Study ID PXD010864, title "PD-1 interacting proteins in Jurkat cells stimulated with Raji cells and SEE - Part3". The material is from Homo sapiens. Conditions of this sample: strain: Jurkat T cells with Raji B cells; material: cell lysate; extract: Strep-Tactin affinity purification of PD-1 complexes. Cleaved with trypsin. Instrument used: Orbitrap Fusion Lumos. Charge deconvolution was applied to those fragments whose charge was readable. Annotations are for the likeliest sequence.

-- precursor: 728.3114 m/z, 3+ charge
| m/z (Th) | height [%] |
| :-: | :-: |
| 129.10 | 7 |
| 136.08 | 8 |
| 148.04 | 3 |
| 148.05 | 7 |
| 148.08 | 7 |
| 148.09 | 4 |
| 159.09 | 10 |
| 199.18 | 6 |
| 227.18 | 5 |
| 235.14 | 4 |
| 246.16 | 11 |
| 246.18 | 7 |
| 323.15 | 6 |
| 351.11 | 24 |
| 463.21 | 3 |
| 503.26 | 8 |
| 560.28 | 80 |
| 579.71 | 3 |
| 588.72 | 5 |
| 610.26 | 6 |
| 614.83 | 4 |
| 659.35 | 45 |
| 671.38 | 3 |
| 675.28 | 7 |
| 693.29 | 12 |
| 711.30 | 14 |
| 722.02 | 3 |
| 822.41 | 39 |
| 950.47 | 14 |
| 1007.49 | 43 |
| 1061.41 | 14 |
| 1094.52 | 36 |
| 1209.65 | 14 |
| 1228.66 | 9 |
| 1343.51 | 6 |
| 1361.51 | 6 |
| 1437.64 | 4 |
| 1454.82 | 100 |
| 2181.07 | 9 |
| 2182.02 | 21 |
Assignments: 822.41: y7, 950.47: y8 +Q, 1007.49: y9 +G, 1361.51: b13, 1343.51: b13-H2O, 136.08: immonium Y
Putative IDs:
* TEM(+15.99)TASSSSDYGQTSKM(+15.99)SPR [0.60]
* anything else [0.40]
Neutral mass: 2181.912 Da